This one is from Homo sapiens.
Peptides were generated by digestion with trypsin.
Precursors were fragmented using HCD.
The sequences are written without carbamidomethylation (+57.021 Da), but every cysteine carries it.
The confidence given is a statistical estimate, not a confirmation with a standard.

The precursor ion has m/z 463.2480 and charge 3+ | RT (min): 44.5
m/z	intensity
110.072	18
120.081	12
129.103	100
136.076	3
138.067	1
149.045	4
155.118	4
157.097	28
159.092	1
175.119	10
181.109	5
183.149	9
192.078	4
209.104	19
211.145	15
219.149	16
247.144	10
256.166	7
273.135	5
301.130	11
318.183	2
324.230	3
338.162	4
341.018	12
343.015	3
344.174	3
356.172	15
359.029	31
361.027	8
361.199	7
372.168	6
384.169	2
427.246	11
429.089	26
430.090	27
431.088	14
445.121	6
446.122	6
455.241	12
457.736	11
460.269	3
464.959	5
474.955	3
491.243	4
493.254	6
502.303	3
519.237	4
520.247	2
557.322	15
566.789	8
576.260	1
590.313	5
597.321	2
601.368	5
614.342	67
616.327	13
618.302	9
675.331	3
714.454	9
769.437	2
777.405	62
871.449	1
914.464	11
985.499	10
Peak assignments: 110.072: immonium H, 120.081: immonium F, 129.103: a2, 136.076: immonium Y, 157.097: b2, 159.092: immonium W, 175.119: y1, 181.109: internal AH-CO, 209.104: internal AH, 219.149: internal VF-CO, 247.144: internal VF, 256.166: b3, 273.135: internal HY-CO, 301.130: internal HY, 318.183: internal VFA, 344.174: y2-NH3, 356.172: internal FAH, 361.199: y2, 372.168: internal AHY, 455.241: internal VFAH, 457.736: y7²⁺, 460.269: y3, 493.254: y8²⁺, 519.237: internal FAHY, 557.322: y4, 566.789: y9²⁺, 597.321: y5-NH3, 614.342: y5, 616.327: y10²⁺, 777.405: y6, 914.464: y7, 985.499: y8
Matches:
1) GVVFAHYGPVWR: 0.99
Modified residues: none
Elemental formula: C68H94N18O14
Precursor error: +1.8 ppm
Bond coverage: 10 of 11
Observed mass: 1386.722 Da
Order taken from the database: G1-V2